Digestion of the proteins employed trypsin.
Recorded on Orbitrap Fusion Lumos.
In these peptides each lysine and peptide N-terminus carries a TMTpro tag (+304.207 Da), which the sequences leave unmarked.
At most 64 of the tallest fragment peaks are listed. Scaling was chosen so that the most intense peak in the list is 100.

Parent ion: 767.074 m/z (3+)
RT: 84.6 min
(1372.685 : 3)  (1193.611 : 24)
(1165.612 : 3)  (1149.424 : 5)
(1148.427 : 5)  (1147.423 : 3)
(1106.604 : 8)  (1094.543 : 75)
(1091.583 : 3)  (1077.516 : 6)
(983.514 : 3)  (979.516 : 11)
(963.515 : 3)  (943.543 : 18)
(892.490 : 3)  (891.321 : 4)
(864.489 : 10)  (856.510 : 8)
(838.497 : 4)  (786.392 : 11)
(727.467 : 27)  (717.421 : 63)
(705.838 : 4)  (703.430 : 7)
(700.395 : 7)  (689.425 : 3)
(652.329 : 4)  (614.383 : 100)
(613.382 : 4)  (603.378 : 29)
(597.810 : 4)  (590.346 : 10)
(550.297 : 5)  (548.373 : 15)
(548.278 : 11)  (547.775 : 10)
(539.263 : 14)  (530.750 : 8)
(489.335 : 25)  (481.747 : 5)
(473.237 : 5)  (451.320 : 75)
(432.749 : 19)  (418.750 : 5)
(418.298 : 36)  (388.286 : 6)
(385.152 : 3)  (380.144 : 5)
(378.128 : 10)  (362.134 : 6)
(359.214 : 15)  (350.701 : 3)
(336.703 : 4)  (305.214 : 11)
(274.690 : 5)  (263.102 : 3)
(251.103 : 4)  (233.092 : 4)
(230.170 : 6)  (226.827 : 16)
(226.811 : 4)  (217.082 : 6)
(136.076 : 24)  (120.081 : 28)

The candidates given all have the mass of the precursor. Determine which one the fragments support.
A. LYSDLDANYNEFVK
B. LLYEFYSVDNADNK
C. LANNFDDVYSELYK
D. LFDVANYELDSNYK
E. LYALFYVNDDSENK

Option C. Matched ions (b and y): 2 for A, 2 for B, 14 for C, 3 for D and 2 for E.

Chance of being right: 0.99
Marked peaks: 614.383 [y2+]; 1094.543 [b7+]; 451.320 [y1+]; 717.421 [b4+]; 418.298 [b1+]; 603.378 [b3+]; 120.081 [imm. F]; 727.467 [y3+]; 489.335 [b2+]; 136.076 [imm. Y]; 1193.611 [b8+]; 943.543 [y5+]; 979.516 [b6+]; 305.214 [cleaved tag]; 864.489 [b5+]; 378.128 [internal FDD]; 856.510 [y4+]; 1106.604 [y6+]; 700.395 [b4-NH3+]; 217.082 [internal SE]; 1077.516 [b7-NH3+]; 362.134 [internal YSE-H2O]; 380.144 [internal YSE]; 233.092 [internal YS-H2O]; 838.497 [y4-H2O+]; 251.103 [internal YS]; 1165.612 [a8+]; 263.102 [internal FD]; 689.425 [a4+]